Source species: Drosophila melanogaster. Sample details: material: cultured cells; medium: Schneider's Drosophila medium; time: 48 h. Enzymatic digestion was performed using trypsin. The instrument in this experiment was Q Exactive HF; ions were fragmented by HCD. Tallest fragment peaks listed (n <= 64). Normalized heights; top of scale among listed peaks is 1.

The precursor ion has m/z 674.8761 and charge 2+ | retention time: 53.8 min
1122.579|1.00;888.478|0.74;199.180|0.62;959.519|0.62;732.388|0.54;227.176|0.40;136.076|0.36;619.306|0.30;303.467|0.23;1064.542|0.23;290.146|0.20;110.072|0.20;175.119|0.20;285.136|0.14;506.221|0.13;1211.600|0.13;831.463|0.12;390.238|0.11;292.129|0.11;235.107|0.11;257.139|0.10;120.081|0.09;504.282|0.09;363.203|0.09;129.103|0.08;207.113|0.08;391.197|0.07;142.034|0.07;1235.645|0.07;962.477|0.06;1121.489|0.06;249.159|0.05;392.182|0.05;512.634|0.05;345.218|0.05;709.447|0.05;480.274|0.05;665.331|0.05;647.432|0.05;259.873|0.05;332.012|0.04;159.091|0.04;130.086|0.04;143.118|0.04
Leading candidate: LIYAGVILTDDR (99%)
Chemical formula: C61H101N15O19; Explained intensity: 72%; Source protein: UV excision repair protein RAD23 (Rad23, Q9XZE0); Taxon: Drosophila melanogaster; Observed mass: 1347.738 Da
Matched peaks:
1122.579 y10
888.478 y8
199.180 a2
959.519 y9
732.388 y6
227.176 b2
136.076 imm. Y
619.306 y5
290.146 y2
175.119 y1
506.221 y4
831.463 y7
390.238 b3
292.129 int. YAG
235.107 int. YA
207.113 int. YA-28
391.197 int. YAGV